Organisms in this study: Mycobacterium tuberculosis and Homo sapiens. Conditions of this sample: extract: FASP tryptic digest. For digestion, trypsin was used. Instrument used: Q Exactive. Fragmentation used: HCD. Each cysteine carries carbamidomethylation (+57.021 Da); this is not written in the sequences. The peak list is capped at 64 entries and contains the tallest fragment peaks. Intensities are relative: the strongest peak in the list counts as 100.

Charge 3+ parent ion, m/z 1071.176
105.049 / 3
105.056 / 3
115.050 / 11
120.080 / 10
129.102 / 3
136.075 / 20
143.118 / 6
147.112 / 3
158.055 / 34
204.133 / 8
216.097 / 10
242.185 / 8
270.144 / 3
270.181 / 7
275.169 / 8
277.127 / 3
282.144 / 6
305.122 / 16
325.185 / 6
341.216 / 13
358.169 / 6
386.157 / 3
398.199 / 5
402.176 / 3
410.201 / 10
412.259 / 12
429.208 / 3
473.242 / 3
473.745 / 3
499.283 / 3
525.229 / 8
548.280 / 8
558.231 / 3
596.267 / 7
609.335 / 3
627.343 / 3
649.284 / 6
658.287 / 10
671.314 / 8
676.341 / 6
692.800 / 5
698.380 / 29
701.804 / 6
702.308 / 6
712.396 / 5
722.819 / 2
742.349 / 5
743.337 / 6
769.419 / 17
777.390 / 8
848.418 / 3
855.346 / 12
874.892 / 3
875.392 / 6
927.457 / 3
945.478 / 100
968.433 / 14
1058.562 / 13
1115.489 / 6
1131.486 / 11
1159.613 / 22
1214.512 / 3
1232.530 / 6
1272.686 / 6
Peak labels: 120.080 is imm F | 129.102 is y1-18 | 136.075 is imm Y | 147.112 is y1 | 158.055 is b1 | 204.133 is y2 | 216.097 is internal SQ | 270.144 is internal PAT | 275.169 is y3 | 277.127 is a2 | 282.144 is internal PPS | 305.122 is b2 | 398.199 is internal PATQ | 402.176 is b3 | 410.201 is internal PPSQ | 429.208 is internal FPPS | 473.242 is y9^2 | 473.745 is y9^2 13C | 525.229 is internal PPSQD | 548.280 is y5 | 558.231 is internal PATQC | 596.267 is internal PPSQDA | 671.314 is internal PATQCL | 676.341 is y6 | 777.390 is y7 | 848.418 is y8 | 927.457 is y9-18 | 945.478 is y9 | 1058.562 is y10 | 1159.613 is y11 | 1272.686 is y12
Suggested sequence: (+43.01)-NFPPSQDASGDLYTTSSQLTLPATQCLAGK
Confidence: tentative